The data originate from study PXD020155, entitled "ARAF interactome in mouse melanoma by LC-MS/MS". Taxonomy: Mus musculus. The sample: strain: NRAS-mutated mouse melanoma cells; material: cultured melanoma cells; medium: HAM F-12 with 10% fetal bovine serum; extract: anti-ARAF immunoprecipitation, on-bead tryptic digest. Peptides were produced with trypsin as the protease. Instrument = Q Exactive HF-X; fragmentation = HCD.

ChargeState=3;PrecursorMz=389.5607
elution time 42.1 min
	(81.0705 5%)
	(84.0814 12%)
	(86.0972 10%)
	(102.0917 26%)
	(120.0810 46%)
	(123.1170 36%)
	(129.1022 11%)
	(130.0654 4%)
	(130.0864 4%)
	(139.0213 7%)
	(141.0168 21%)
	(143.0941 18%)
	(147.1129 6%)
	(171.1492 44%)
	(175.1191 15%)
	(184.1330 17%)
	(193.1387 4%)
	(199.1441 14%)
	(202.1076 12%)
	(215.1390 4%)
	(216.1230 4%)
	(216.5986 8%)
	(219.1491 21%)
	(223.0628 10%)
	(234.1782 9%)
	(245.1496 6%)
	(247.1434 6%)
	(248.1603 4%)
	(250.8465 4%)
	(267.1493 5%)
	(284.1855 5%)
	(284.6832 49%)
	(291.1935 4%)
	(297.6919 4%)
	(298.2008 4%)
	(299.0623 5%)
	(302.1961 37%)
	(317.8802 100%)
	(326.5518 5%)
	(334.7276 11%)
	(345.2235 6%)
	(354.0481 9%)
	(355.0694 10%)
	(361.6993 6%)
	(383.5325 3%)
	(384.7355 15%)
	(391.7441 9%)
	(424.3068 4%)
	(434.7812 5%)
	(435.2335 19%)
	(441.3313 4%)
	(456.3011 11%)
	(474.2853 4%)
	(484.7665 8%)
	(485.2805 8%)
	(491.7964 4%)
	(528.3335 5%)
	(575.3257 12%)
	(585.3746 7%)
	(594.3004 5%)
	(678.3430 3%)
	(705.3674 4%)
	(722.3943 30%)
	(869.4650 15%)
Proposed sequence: VVVFFTRNGK (99%)
Modified residues: none | Calculated monoisotopic mass: 1165.6608 Da | Precursor mass error: -0.4 ppm | Share of listed intensity explained: 29% | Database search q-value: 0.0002 | Observed mass: 1165.660 Da
What each peak is:
147.1129: y1
474.2853: y4
575.3257: y5
722.3943: y6
361.6993: y6++
869.4650: y7
435.2335: y7++
484.7665: y8++
199.1441: b2
129.1022: y1-H2O
130.0864: y1-NH3
705.3674: y6-NH3
171.1492: a2
84.0814: immonium K-NH3
120.0810: immonium F